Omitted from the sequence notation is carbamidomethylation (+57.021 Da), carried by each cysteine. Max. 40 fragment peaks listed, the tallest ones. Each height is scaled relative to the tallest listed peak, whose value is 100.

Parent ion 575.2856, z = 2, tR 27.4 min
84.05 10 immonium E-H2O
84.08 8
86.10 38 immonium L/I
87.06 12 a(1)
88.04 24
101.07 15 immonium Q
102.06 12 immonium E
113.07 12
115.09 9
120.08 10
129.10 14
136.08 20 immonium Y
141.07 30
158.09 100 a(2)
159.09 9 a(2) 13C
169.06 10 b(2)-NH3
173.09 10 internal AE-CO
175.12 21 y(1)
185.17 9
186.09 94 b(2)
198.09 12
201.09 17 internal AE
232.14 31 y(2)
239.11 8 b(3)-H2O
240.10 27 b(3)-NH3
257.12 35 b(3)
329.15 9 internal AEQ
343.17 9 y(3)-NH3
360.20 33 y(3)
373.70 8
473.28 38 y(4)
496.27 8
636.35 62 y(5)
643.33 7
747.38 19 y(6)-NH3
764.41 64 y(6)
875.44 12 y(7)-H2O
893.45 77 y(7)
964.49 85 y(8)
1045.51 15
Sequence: NAAEQYLQGR
Match confidence: near certain, 99%
Modified residues: none
Molecular formula: C48H76N16O17
Theoretical neutral mass: 1148.5574 Da
Explained intensity: 84%
Bonds covered: 8 of 9
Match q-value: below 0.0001
Observed mass: 1148.557 Da
Residues whose order the peaks leave open: N1-A2

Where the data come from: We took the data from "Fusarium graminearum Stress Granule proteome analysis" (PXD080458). Origin (species): Fusarium graminearum. Digestion protease: trypsin. Spectrometer: Q Exactive.